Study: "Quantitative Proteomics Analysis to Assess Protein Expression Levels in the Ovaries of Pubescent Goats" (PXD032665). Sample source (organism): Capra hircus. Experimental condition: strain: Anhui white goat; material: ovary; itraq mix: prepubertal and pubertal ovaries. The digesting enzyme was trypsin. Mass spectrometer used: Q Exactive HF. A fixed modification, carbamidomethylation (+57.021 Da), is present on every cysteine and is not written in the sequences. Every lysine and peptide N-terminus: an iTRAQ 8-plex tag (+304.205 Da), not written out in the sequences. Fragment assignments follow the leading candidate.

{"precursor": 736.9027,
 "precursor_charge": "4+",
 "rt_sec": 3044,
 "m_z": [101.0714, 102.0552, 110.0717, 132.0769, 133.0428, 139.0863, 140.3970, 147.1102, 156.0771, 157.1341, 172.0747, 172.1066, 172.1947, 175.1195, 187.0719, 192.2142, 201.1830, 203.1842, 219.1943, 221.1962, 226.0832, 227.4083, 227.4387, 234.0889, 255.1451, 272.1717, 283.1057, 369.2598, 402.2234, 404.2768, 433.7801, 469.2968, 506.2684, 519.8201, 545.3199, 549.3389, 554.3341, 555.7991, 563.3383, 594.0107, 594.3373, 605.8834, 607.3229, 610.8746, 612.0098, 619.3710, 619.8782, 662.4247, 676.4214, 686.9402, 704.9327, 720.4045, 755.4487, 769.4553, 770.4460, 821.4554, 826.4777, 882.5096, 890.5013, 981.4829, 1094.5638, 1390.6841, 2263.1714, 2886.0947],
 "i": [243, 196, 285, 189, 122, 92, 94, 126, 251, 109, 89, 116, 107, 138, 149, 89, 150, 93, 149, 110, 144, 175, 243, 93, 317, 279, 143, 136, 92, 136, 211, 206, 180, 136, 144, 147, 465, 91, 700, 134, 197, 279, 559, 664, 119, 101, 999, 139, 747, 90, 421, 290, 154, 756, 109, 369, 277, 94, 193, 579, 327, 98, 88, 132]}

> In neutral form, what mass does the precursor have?
2943.582 Da, i.e. (m/z − 1.00728) × 4.

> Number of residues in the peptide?
21 residues.

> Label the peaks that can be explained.
175.1195 -> y1 +R, 272.1717 -> y2 +P, 506.2684 -> y4 +SF, 607.3229 -> y5 +T, 720.4045 -> y6 +I, 821.4554 -> y7 +T, 981.4829 -> y8 +C, 1094.5638 -> y9 +L, 369.2598 -> b1++ +K, 433.7801 -> b2++ +E, 469.2968 -> b3++ +A, 519.8201 -> b4++ +T, 563.3383 -> b5++ +S, 619.8782 -> b6++ +L, 676.4214 -> b7++ +L, 704.9327 -> b8++ +G, 769.4553 -> b9++ +E, 826.4777 -> b10++ +N, 890.5013 -> b11++ +Q, 255.1451 -> y2-NH3, 402.2234 -> y7-H2O++, 1390.6841 -> y12-NH3, 554.3341 -> b5-H2O++, 610.8746 -> b6-H2O++, 187.0719 -> internal GE, 101.0714 -> imm Q, 102.0552 -> imm E, 133.0428 -> imm C(cam)

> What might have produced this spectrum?
KEATSLLGENQALCTITSFPR
Probability correct: 0.99

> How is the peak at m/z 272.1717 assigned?
The peak at m/z 272.1717 comes from y2, that is, the last 2 residues (PR), charge 1+.

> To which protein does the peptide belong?
Glutamate--cysteine ligase (GCLC, A0A452EGJ1), residues 129 to 149 (not unique: other genes encoding it, 1).

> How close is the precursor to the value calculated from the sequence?
Theoretical m/z 736.9060; mass error -4.5 ppm.